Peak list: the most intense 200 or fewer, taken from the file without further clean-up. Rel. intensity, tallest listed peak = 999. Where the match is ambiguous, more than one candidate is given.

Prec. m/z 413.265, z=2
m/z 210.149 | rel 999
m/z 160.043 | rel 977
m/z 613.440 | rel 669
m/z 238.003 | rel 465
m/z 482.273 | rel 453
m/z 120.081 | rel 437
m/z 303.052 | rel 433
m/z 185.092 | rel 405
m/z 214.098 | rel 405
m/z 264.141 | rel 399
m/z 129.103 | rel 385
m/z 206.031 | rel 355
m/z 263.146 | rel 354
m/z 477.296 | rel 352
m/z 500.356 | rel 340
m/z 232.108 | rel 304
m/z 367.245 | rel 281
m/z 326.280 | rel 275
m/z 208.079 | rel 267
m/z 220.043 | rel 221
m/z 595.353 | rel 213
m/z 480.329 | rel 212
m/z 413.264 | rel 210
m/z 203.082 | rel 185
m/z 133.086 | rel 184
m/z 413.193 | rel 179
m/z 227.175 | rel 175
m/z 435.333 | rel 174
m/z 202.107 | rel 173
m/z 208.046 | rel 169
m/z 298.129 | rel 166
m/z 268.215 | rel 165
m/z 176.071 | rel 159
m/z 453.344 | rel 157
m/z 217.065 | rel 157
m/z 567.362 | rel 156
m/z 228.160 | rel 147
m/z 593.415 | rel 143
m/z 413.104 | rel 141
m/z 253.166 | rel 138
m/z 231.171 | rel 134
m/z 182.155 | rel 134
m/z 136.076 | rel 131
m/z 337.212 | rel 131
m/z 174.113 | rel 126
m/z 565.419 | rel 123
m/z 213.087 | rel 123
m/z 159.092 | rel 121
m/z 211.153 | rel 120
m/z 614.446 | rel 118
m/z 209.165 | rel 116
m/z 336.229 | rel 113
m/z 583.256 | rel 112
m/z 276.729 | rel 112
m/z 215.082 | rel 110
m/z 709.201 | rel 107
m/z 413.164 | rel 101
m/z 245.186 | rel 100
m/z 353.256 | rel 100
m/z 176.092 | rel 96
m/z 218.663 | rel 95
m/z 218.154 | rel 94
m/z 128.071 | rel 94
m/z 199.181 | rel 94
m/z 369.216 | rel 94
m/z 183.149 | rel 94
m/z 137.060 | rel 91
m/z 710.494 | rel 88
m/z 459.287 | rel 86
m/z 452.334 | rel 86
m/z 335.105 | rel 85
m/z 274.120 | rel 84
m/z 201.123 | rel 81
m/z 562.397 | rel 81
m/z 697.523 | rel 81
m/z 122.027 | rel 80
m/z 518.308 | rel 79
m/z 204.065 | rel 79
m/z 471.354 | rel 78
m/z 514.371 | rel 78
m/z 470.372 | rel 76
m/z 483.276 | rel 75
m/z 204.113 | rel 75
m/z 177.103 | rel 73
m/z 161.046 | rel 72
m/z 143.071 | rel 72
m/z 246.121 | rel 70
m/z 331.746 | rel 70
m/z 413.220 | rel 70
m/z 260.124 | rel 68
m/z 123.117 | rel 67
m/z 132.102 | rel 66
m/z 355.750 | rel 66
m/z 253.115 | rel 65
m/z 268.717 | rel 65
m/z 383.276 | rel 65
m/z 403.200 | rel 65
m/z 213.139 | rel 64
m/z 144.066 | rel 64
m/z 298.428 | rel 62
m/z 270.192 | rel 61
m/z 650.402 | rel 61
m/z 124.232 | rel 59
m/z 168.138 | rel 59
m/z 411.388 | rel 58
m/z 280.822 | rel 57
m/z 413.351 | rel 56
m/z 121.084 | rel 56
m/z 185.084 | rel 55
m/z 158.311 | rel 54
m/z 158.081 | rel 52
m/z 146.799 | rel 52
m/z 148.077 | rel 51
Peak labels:
- 231.171: y2 +LV
- 500.356: y4 +RI
- 613.440: y5 +I
- 710.494: y6 +P
- 355.750: y6 2+
- 213.087: b2 +DP
- 482.273: b4 +IR
- 595.353: b5 +I
- 185.092: a2
- 567.362: a5
- 413.264: p 2+
- 483.276: b4 isotope
- 614.446: y5 isotope
Likeliest peptide: DPIRILV
Posterior probability: 60%
Close rivals: n/a

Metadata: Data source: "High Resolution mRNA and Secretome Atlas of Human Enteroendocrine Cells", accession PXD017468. Sample origin: Homo sapiens. Conditions of this sample: material: organoid conditioned medium; treatment: forskolin; dose: 10 µM; time: 24 h secretion after 5 days differentiation; extract: 10 kDa filtrate, endogenous peptides. The enzyme used for digestion was trypsin. How were the spectra acquired? On Q Exactive HF, using HCD.